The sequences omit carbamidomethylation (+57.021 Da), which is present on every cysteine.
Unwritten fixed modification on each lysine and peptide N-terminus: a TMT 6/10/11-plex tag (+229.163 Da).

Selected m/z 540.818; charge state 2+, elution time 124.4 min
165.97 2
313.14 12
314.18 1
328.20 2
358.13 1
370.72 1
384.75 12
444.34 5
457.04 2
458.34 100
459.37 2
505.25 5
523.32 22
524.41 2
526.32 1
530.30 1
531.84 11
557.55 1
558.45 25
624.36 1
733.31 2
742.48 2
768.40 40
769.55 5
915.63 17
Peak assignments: 165.97 y1 +F, 313.14 y2 +F, 523.32 y4 +PL, 558.45 b3 +QVT, 768.40 b5 +PL, 915.63 b6 +F, 505.25 y4-H2O, 531.84 precursor-H2O²⁺, 524.41 y4 iso1, 769.55 b5 iso1
Best match: QVTPLFF
Estimated confidence: very strong
Modifications: only the fixed ones; Formula: C51[13C]4H82N9[15N]O12; Monoisotopic mass: 1079.6218 Da; Intensity explained: 51%; Bond coverage: 3 of 6; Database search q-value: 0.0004; Organism: Mus musculus; Specificity: one end was not made by the enzyme; Order not shown by the fragments: Q1-T3, P4-L5

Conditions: Derived from Mus musculus. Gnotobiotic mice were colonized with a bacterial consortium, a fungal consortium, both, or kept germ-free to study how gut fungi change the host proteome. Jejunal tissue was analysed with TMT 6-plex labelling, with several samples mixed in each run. Sample details: material: jejunal tissue. Proteolysis was carried out with trypsin. Run on Orbitrap Fusion Lumos, fragmented with CID. The fragment scans are low resolution (about ±0.5 m/z).